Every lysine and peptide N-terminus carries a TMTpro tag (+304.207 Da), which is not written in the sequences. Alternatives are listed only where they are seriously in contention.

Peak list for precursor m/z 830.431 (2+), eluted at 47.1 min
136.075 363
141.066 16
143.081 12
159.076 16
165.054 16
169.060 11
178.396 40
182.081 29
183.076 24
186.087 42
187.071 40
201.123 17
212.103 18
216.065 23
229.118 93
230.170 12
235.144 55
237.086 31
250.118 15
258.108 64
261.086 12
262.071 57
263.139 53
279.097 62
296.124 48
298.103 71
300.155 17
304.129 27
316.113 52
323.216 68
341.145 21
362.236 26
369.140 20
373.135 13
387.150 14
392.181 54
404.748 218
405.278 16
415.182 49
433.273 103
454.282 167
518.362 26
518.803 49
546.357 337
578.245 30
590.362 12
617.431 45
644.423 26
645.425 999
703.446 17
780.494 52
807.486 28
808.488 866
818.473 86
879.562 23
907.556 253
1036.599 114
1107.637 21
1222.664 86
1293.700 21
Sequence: GALVYVEADAANY
Match confidence: near certain
Other possibilities: none in contention
Modifications: only the fixed ones | Calculated mass: 1658.8476 Da | Backbone bonds with an ion: 12 of 12 | Source protein: Single-stranded DNA-binding protein RIM1, mitochondrial (RIM1, P32445) | Residues: 81-93 | Organism: Saccharomyces cerevisiae | Peptide ends: one end was not made by the enzyme | Order not shown by the fragments: none
Peaks accounted for:
136.075 363 immonium Y
141.066 16 unknown
143.081 12 internal-AA
159.076 16 internal-AD-CO
165.054 16 unknown
169.060 11 unknown
178.396 40 unknown
182.081 29 y1
183.076 24 unknown
186.087 42 internal-AN
187.071 40 internal-AD
201.123 17 internal-VE-CO
212.103 18 unknown
216.065 23 unknown
229.118 93 internal-VE
230.170 12 unknown
235.144 55 internal-VY-CO
237.086 31 unknown
250.118 15 unknown
258.108 64 internal-ADA
261.086 12 unknown
262.071 57 unknown
263.139 53 internal-VY
279.097 62 y2-NH3
296.124 48 y2
298.103 71 internal-EAD-H2O
300.155 17 internal-VEA
304.129 27 unknown
316.113 52 internal-EAD
323.216 68 unknown
341.145 21 unknown
362.236 26 b1
369.140 20 unknown
373.135 13 unknown
387.150 14 internal-EADA
392.181 54 internal-YVE
404.748 218 unknown
405.278 16 a2
415.182 49 internal-VEAD
433.273 103 b2
454.282 167 unknown
518.362 26 a3
518.803 49 unknown
546.357 337 b3
578.245 30 unknown
590.362 12 unknown
617.431 45 a4
644.423 26 unknown
645.425 999 b4
703.446 17 unknown
780.494 52 a5
807.486 28 unknown
808.488 866 b5
818.473 86 unknown
879.562 23 a6
907.556 253 b6
1036.599 114 b7
1107.637 21 b8
1222.664 86 b9
1293.700 21 b10

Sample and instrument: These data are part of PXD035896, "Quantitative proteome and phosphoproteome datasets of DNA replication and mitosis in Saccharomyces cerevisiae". Taxon: Saccharomyces cerevisiae. The study profiles proteome and phosphoproteome changes during S-phase progression and mitotic arrest in budding yeast. Triplicate cultures were synchronized in G1 with alpha factor and released into fresh medium (harvested at 30 and 40 min, early and late S-phase) or into nocodazole (harvested at 90 min, mitotic arrest). Samples were multiplexed with TMT isobaric tags. Recorded for this sample: strain: W303; material: cells; genotype: wild type; medium: YEPD (yeast extract, peptone, glucose); method: TMT isobaric labelling. Proteins were subjected to digestion with trypsin. The spectra were recorded with HCD fragmentation.